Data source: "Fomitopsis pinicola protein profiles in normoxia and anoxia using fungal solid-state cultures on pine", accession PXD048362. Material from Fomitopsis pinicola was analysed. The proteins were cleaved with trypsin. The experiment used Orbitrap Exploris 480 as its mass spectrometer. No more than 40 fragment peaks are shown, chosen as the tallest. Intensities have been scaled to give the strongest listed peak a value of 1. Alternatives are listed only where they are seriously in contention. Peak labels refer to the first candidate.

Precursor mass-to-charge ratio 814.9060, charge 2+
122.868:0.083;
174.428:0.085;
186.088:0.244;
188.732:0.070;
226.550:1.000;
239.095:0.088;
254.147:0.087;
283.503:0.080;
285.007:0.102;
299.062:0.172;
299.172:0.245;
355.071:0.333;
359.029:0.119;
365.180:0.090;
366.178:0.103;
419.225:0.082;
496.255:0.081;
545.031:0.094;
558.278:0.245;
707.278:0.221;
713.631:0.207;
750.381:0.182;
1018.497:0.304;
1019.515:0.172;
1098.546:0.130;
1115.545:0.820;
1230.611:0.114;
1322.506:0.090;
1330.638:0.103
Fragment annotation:
- y4, 419.225
- y7 +PAY, 750.381
- y10 +PGN, 1018.497
- y11 +P, 1115.545
- y11++, 558.278
- y13 +TN, 1330.638
- b2 +QG, 186.088
- b3 +I, 299.172
- b5-H2O, 496.255
- internal-NPPG, 366.178
First choice: QGITNPPGNPAYNASK (0.90)
Precursor error: +1.2 ppm; Intensity explained: 42%; Bonds covered: 6 of 15; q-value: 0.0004; Observed mass: 1627.797 Da; Stretches of unproven order: Q1-G2, T4-N5, P7-N9, P10-Y12, N13-K16